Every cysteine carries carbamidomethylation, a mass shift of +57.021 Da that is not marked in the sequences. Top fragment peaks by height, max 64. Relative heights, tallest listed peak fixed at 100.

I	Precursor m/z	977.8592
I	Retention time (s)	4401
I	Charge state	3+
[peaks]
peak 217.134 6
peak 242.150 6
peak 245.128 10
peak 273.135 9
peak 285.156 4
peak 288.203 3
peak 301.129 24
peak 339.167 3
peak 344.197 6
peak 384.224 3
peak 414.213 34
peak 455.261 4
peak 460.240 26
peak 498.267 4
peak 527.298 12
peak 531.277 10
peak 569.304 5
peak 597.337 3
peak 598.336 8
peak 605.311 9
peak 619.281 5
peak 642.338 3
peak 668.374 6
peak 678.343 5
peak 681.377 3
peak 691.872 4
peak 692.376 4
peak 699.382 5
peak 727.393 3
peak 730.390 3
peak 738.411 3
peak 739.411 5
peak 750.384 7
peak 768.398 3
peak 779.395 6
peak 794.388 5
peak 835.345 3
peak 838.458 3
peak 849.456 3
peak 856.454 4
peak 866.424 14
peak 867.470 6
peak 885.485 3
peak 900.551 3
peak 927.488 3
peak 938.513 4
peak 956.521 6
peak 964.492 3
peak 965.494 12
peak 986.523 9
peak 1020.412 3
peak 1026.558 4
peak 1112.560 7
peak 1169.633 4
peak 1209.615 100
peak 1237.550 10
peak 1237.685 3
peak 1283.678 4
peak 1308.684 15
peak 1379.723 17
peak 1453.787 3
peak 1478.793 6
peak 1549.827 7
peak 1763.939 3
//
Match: NWLIATSVAGGVGGVAVAVPFVSTFAPSEK (99%)
Mods: none | Molecular formula: C136H211N33O39 | Calculated mass: 2930.5542 Da | Precursor mass error: +0.5 ppm | Share of listed intensity explained: 76% | Backbone bonds with an ion: 21 of 29 | Source protein: Ubiquinol-cytochrome c reductase iron-sulfur subunit (qcrA, Q0K6A5) | Residues: 16-45 | Species: Cupriavidus necator | Precursor neutral mass: 2930.556 Da | Order not shown by the fragments: N1-W2, S7-V8, G10-V12, P27-K30
Fragment matches:
217.13: internal PF-CO
242.15: internal AVA
245.13: internal PF
273.14: a2
285.16: internal VAGG
301.13: b2
344.20: internal VPF
414.21: b3
460.24: y4
527.30: b4
531.28: y5
598.34: b5
605.31: y11++
678.34: y6
681.38: b6-H2O
699.38: b6
768.40: b7-H2O
779.40: y7
866.42: y8
867.47: b8-H2O
885.49: b8
938.51: b9-H2O
956.52: b9
965.49: y9
1112.56: y10
1169.63: b12
1209.62: y11
1283.68: b14
1308.68: y12
1379.72: y13
1453.79: b16
1478.79: y14
1549.83: y15

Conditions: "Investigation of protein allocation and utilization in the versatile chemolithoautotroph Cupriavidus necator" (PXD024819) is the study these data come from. Species sampled: Cupriavidus necator H16. Peptides were generated by digestion with trypsin. Data were collected with HCD fragmentation on Q Exactive HF.